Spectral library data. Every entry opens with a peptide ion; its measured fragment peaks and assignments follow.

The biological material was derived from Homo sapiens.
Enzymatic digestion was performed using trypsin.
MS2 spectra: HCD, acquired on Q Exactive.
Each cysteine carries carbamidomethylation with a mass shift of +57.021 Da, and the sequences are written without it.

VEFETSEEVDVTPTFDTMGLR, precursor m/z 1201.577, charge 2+
175.121:7.6 y1
201.126:6.4 a2
229.120:18.9 b2
277.120:13.5 internal EF
345.229:5.5 y3
376.190:8.4 b3
378.168:8.8 internal FET
434.247:5.8
447.178:7.0 internal ETSE
479.233:5.6
505.240:7.7 b4
563.286:5.5
576.231:6.6
577.326:18.4 y5
588.272:7.6 b5-H2O
606.284:6.4 b5
657.282:6.7
675.299:10.2 b6-H2O
692.341:8.0 y6
693.322:5.8 b6
723.304:6.8
786.353:6.0
804.353:11.2 b7-H2O
805.373:5.7
822.375:9.9 y7-NH3
933.439:10.7
944.964:5.5
951.418:14.5 b8
964.459:5.6
1037.521:100.0 y9
1050.471:5.7 b9
1062.530:5.6
1094.549:9.7
1132.594:10.2
1133.583:14.9
1134.554:12.0
1138.574:79.6 y10
1139.553:42.6
1140.533:14.3
1165.543:8.0
1193.110:7.0
1232.674:6.1
1237.641:31.5 y11
1238.626:18.2
1346.708:10.9
1347.688:12.0
1352.643:70.4 y12
1451.712:33.8 y13
1453.691:8.8
1560.762:7.3
1561.767:8.0
1580.748:24.6
1587.721:6.8
1643.738:8.0
1644.745:11.6
1709.771:13.8
1710.797:12.4 b15
1796.917:18.0
1797.687:15.7
1798.844:7.4
1888.919:8.7
1898.014:8.7
1898.866:9.8
1945.923:7.9
Match probability: 0.99

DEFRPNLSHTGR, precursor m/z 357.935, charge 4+
101.072:13.3
102.057:13.0 imm. E
104.054:7.4
110.073:69.9 imm. H
112.088:6.1 imm. R-NH3
115.089:7.6
120.082:26.5 imm. F
129.104:100.0
130.088:21.2
136.077:9.9
147.115:38.7
173.130:6.2
175.122:13.5 y1
181.064:16.3
183.153:8.7
184.111:5.9
199.073:8.4
201.126:23.7
209.094:19.9
211.148:8.9
212.107:6.7
217.085:35.9 a2
225.101:6.3
226.120:38.5
227.108:6.4
229.122:8.6
232.143:7.6 y2
235.113:7.7
235.630:18.1 y4²⁺
244.175:22.2
245.081:7.2 b2
260.199:18.2
279.146:10.0 y5²⁺
287.154:7.8
299.415:5.9
300.668:27.9
311.107:6.0
333.193:28.6 y3
340.525:6.6
340.859:6.8
341.020:9.9
341.185:11.5
346.529:10.5 y9³⁺
351.672:6.7
375.213:6.5
386.556:11.5
389.549:9.3
395.553:30.2 y10³⁺
412.721:6.0
415.223:5.7
443.885:10.3
470.233:13.8
470.340:28.6
471.352:6.5
478.229:10.4
515.279:18.1 internal FRPN
539.269:5.9 y5-H2O
543.758:17.2
557.289:13.3 y5
600.329:26.1
626.308:6.4
628.352:7.1
643.271:8.4
715.396:8.5
Match probability: 0.99

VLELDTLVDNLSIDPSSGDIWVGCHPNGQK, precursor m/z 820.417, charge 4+
230.081:11.8
243.139:13.4
323.143:8.5
342.205:16.8 b3
429.239:9.4 internal DTLV
442.272:9.2
444.181:13.2
543.293:33.1 y5
570.323:8.1 b5
580.270:17.7 y16³⁺
580.614:10.0
648.349:9.9
653.367:9.9 b6-H2O
657.366:12.7
671.373:17.9 b6
672.321:12.6
680.363:11.4 y6
707.368:9.2
734.358:9.6 y13²⁺
743.368:10.5
766.442:11.8 b7-H2O
768.476:12.9
769.500:15.6
770.477:17.0
777.868:10.9 y14²⁺
784.440:17.4 b7
802.409:10.4
822.391:9.8
861.419:11.2
869.540:10.7
869.917:100.0 y16²⁺
870.435:85.4
871.516:23.6
883.519:9.9 b8
892.457:11.9
897.409:53.6 y8
900.439:9.2
927.435:34.5 y17²⁺
957.475:10.3
969.608:17.7
970.610:21.9
971.582:11.9
983.957:13.0 y18²⁺
996.477:28.0 y9
997.494:15.5
998.520:12.2
1005.528:11.0
1010.494:9.2
1013.521:11.7
1027.478:19.2 y19²⁺
1028.498:13.6
1082.658:14.1
1083.661:17.8
1084.648:14.4
1112.605:13.3 b10
1182.567:37.5 y10
1183.534:25.0
1186.666:22.1
1196.771:15.6
1225.674:8.5 b11
1233.647:11.2
1237.648:8.1
1295.657:15.2 y11
1319.646:8.6
Match probability: 0.99

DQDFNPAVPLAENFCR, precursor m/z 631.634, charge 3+
136.077:16.8
147.115:8.8
159.095:13.4
169.100:6.5
170.061:15.0
173.130:6.6
175.121:18.3 y1
179.050:15.1
183.151:44.9
185.167:13.5
187.111:9.9
201.127:6.7
211.147:23.0
212.041:7.7
213.162:6.2
235.110:29.2
244.096:7.3 b2
251.154:17.7
263.106:8.5
292.136:6.6
345.233:13.3
359.134:9.8
380.198:20.2
434.247:11.9
479.269:15.6
480.265:6.2
502.265:7.5
503.750:29.5 y8²⁺
547.333:15.8
596.272:12.9 y4
618.367:12.9
620.235:33.4 b5
621.249:8.3
674.399:11.1
675.396:19.8
675.909:9.6
715.351:13.2
715.833:7.0
717.309:6.9
725.320:15.1 y5
734.378:7.7
735.390:8.1
756.457:7.9
764.878:8.5
765.370:8.5
771.304:9.7 b7-NH3
774.438:11.5
788.332:14.6 b7
796.350:47.2 y6
797.366:15.0
803.433:7.1
815.399:15.5
828.453:15.8
843.414:8.0
863.440:8.5
871.376:7.2
887.389:8.9 b8
909.439:20.8 y7
910.427:8.5
921.496:8.7
976.499:7.8
1006.489:100.0 y8
1050.514:9.7
1105.544:7.9
Match probability: 0.99